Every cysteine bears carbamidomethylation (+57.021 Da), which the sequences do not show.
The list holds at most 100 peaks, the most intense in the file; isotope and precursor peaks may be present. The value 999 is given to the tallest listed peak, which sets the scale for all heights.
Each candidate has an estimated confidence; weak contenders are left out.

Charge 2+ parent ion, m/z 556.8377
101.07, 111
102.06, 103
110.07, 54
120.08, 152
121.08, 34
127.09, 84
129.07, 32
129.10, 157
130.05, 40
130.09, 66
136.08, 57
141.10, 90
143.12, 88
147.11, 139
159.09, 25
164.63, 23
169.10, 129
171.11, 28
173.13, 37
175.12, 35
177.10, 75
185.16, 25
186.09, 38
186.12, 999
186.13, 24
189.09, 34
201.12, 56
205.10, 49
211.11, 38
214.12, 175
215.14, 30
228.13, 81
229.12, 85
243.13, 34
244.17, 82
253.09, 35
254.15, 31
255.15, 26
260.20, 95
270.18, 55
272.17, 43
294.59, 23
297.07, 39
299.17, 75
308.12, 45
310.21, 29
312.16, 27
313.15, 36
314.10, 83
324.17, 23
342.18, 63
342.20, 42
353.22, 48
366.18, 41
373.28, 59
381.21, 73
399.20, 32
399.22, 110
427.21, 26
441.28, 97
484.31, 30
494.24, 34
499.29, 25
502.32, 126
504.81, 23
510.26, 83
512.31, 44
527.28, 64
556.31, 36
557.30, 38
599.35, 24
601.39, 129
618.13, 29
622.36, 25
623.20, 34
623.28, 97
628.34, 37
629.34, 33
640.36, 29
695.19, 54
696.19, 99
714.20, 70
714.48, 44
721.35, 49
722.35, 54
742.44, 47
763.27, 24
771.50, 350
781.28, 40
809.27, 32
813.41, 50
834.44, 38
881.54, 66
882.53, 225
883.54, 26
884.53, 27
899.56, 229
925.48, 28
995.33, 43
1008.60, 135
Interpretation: NVQGIVEILK
Estimated probability: 99%
Chemical formula: C50H89N13O15
Precursor mass error: +0.7 ppm
Intensity explained: 57%
Stretches of unproven order: N1-V2
Ions assigned: y1 (147.11), y2 (260.20), y3 (373.28), y4 (502.32), y5 (601.39), y6 (714.48), y7 (771.50), y8 (899.56), b2 (214.12), b3 (342.18), b4 (399.20), y1-H2O (129.10), y1-NH3 (130.09), y4-H2O (484.31), y8-H2O (881.54), y8-NH3 (882.53), y8-H2O++ (441.28), b3-H2O (324.17), a2 (186.12), int(GI-CO) (143.12), int(GI) (171.11), int(QG) (186.09), int(VE-CO) (201.12), int(VE-H2O) (211.11), int(EI-CO) (215.14), int(VQ) (228.13), int(VE) (229.12), int(EI) (243.13), int(GIV) (270.18), int(QGI) (299.17), int(IVE) (342.20), int(GIVE) (399.22), imm. Q (101.07), imm. E (102.06), y8-NH3 M+1 (883.54)

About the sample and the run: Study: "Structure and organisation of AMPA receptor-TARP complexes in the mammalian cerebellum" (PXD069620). Sampled organism(s): Sus scrofa domesticus. Sample details: material: cerebellar synaptosome AMPA receptor complexes; treatment: GluA4 nanobody (Nb74) pull-down. Proteins were digested with trypsin. The mass spectrometer used was Q Exactive Plus, with HCD as the fragmentation method.